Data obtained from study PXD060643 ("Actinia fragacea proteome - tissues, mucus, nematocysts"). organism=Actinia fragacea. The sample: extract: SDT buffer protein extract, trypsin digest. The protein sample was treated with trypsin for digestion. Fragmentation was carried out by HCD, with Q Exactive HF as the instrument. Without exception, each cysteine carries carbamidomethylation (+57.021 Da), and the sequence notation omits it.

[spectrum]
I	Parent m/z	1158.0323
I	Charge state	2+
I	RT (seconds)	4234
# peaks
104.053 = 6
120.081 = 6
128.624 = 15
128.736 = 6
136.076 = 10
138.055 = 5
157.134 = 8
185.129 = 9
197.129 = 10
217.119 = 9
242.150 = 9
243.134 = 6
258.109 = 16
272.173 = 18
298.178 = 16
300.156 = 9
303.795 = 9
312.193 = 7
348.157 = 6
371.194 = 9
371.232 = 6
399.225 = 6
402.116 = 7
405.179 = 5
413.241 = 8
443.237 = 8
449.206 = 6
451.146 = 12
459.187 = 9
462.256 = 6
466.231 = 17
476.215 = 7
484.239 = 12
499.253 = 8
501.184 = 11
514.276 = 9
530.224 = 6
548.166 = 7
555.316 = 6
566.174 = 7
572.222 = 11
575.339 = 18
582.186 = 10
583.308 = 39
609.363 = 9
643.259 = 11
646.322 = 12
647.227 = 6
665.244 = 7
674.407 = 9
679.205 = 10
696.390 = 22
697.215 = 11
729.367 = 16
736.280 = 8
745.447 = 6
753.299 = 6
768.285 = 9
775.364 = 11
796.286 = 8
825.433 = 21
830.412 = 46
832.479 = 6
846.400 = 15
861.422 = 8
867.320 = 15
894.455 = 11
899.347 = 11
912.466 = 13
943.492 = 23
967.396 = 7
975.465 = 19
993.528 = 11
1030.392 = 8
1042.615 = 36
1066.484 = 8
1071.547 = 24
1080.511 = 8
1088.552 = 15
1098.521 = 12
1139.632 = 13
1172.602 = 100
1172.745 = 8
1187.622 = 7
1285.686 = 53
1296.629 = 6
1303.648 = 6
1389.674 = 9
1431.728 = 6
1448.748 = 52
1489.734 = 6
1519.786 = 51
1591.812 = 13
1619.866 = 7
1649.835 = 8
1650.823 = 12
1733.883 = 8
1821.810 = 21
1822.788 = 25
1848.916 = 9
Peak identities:
m/z 272.17: y2 +PR
m/z 443.24: y4 +GN
m/z 514.28: y5 +A
m/z 729.37: y7 +SQ
m/z 830.41: y8 +T
m/z 943.49: y9 +I
m/z 1071.55: y10 +Q
m/z 1172.60: y11 +T
m/z 1285.69: y12 +I
m/z 1448.75: y13 +Y
m/z 1519.79: y14 +A
m/z 1733.88: y16 +DV
m/z 1848.92: y17 +D
m/z 582.19: b5
m/z 697.22: b6 +D
m/z 796.29: b7 +V
m/z 867.32: b8 +A
m/z 1030.39: b9 +Y
m/z 1431.73: y13-NH3
m/z 679.21: b6-H2O
m/z 768.29: a7
m/z 449.21: DVAY internal
m/z 451.15: N(+0.98)GYD internal
m/z 104.05: immonium M
m/z 136.08: immonium Y
Proposed peptide: MN(+0.98)GYDDVAYITQITSQAGNPR - probable
Modified residues: deamidation on N2
Theoretical neutral mass: 2314.0536 Da
Precursor error: -1.5 ppm
Share of listed intensity explained: 40%
Cleavages seen: 14 of 20
Order not fixed by the main ion series: M1-Y4, S15-Q16, G18-N19, P20-R21